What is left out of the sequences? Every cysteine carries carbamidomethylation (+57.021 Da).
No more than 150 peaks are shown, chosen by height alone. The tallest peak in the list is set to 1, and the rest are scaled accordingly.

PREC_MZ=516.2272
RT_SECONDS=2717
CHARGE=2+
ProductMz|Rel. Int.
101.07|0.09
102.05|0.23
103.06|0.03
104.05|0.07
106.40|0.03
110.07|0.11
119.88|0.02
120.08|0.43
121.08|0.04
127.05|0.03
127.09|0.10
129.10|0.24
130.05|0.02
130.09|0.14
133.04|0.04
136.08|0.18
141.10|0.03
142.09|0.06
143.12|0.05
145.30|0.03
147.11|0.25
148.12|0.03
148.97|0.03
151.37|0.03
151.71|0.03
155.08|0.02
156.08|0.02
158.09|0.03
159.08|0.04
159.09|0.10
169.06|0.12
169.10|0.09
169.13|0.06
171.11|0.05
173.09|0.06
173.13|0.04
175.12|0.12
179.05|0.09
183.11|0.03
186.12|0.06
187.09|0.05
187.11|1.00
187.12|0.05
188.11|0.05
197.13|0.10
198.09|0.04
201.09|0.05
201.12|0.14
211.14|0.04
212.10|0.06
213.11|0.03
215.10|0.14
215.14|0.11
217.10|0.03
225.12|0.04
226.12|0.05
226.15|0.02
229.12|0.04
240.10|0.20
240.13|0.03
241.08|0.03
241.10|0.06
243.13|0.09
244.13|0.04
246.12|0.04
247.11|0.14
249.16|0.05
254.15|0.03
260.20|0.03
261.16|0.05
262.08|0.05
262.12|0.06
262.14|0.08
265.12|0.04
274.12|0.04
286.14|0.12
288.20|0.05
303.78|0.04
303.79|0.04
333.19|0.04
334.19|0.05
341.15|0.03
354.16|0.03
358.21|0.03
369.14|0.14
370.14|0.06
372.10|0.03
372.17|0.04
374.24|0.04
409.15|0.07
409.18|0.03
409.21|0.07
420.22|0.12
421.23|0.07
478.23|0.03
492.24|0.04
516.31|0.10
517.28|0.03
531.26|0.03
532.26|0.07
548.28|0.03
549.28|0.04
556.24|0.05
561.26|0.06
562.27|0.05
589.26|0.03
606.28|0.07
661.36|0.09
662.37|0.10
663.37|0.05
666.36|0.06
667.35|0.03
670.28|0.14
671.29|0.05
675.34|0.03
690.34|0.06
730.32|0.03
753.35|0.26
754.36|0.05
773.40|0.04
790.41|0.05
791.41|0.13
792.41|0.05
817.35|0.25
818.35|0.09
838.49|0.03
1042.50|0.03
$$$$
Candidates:
  DVFNM[+15.9949]FDK - 0.99
Elemental formula: C46H66N10O15S
Monoisotopic mass: 1030.4430 Da
Mass error: -3.0 ppm
Bond coverage: 6 of 7
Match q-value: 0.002
Source protein: Calmodulin-like protein 12 (LOC116305655, A0A6P8IVY0)
Order not shown by the fragments: D1-V2
Ion assignments: 147.11 = y1, 262.14 = y2, 409.21 = y3, 556.24 = y4, 670.28 = y5, 817.35 = y6, 409.18 = y6^2+, 215.10 = b2, 129.10 = y1-H2O, 130.09 = y1-NH3, 244.13 = y2-H2O, 492.24 = y4-CH4SO, 606.28 = y5-CH4SO, 753.35 = y6-CH4SO, 187.11 = a2, 409.15 = int(FNM[+15.9949]), 104.05 = imm(M), 120.08 = imm(F), 121.08 = imm(F) M+1, 148.12 = y1 M+1, 188.11 = a2 M+1, 671.29 = y5 M+1, 754.36 = y6-CH4SO M+1, 818.35 = y6 M+1

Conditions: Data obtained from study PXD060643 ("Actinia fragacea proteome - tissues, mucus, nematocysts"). Sample: Actinia fragacea. Conditions of this sample: extract: SDT buffer protein extract, trypsin digest. The proteins underwent trypsin digestion. MS2 spectra: HCD, acquired on Q Exactive HF.